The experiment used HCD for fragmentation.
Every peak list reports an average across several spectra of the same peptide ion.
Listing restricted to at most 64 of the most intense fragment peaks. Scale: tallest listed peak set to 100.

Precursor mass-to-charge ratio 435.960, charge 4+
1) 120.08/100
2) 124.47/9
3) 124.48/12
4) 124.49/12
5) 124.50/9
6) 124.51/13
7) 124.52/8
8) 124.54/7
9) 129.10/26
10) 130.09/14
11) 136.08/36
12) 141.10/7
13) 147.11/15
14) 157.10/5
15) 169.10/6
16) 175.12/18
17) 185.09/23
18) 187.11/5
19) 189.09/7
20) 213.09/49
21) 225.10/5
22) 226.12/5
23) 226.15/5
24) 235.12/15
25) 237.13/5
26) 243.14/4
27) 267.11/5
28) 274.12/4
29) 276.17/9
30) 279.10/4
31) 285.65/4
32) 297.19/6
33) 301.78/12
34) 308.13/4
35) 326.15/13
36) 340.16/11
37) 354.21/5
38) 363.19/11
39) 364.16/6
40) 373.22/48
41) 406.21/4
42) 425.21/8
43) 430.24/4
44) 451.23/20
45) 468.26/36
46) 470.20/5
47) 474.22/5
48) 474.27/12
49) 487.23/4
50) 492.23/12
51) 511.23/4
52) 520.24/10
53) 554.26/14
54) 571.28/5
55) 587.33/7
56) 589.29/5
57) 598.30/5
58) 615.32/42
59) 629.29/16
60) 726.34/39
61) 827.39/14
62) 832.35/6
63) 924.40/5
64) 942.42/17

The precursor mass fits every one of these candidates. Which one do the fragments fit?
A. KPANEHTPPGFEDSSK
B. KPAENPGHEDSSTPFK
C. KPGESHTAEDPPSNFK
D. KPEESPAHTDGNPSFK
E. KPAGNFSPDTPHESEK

Choice E, KPAGNFSPDTPHESEK.

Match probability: 0.99
Peak assignments: 120.08 = F immonium | 129.10 = y1-H2O | 130.09 = y1-NH3 | 147.11 = y1 | 157.10 = int. SP-CO | 169.10 = b4-NH3++ | 185.09 = int. SP | 213.09 = int. PD | 226.12 = b5-NH3++ | 226.15 = b2 | 235.12 = int. PH | 267.11 = int. HE | 297.19 = b3 | 340.16 = int. PAGN | 354.21 = b4 | 363.19 = y3 | 364.16 = int. PHE | 451.23 = b5-NH3 | 468.26 = b5 | 474.22 = y4-H2O | 487.23 = int. PAGNF | 492.23 = y4 | 511.23 = y9-H2O++ | 520.24 = y9++ | 587.33 = a6 | 598.30 = b6-NH3 | 615.32 = b6 | 629.29 = y5 | 726.34 = y6 | 827.39 = y7 | 924.40 = y8-H2O | 942.42 = y8